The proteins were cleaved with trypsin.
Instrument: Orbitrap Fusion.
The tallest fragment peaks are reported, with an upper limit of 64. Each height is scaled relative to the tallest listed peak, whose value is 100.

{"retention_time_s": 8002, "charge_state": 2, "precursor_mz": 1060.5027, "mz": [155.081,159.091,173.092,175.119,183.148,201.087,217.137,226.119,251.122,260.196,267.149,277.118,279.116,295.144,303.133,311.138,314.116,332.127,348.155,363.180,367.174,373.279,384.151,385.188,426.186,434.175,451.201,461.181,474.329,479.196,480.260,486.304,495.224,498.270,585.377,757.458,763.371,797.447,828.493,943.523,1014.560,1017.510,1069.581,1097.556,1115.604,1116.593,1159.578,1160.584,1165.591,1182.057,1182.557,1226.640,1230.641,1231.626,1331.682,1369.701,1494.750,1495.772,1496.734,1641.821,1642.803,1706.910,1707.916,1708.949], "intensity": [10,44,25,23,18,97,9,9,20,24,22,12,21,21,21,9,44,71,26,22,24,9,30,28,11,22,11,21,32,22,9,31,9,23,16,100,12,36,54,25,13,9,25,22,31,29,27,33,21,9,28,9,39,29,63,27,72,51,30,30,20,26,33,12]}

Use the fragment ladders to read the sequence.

For the precursor at m/z 1060.5027 in charge state 2+, the neutral mass is 2118.991 Da.

The y-ion series, read from the C-terminus, with a start of 19.018 (water plus a proton):
y2 260.196: +241.178 = a gap that may be K + L/I (this step gives no order)
y3 373.279: +113.083 = L/I
y4 474.329: +101.050 = T
y6 757.458: +283.129 = a gap that may be P + W (this step gives no order)
y7 828.493: +71.035 = A
y8 943.523: +115.030 = D
y9 1014.560: +71.037 = A
y10 1115.604: +101.044 = T
y11 1230.641: +115.037 = D
y12 1331.682: +101.041 = T
y13 1494.750: +163.068 = Y
y14 1641.821: +147.071 = F
Final y -> MH+: 478.18 = a gap (residues unknown)

With a proton (1.007) as the starting point, the b ladder from the N-terminus reads:
b2 201.087: +200.080 = a gap that may be A + E (this step gives no order)
b3 332.127: +131.040 = M
b4 479.196: +147.069 = F

From these steps alone: {200.080}MFFYTDTADA{283.129}TL{241.178}. L = Leu or Ile.

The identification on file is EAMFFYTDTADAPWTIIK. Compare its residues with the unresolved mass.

200.080 = EA (calculated 200.080)
283.129 = PW (calculated 283.132)
241.178 = IK (calculated 241.179)
Whole peptide: calculated 2118.997 Da, measured 2118.991.

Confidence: 99%
Fragment annotation: {"757.458": "y6", "201.087": "b2", "1494.750": "y13", "332.127": "b3", "1331.682": "y12", "828.493": "y7", "159.091": "imm W", "314.116": "b3-H2O", "1230.641": "y11", "474.329": "y4", "1115.604": "y10", "1641.821": "y14", "385.188": "internal PWT", "173.092": "a2", "943.523": "y8", "260.196": "y2", "367.174": "internal PWT-H2O", "498.270": "internal PWTI", "267.149": "internal FF-CO", "479.196": "b4", "461.181": "b4-H2O", "295.144": "internal FF", "279.116": "internal MF", "251.122": "internal MF-CO", "1014.560": "y9", "426.186": "internal MFF", "451.201": "a4", "373.279": "y3", "311.138": "internal FY"}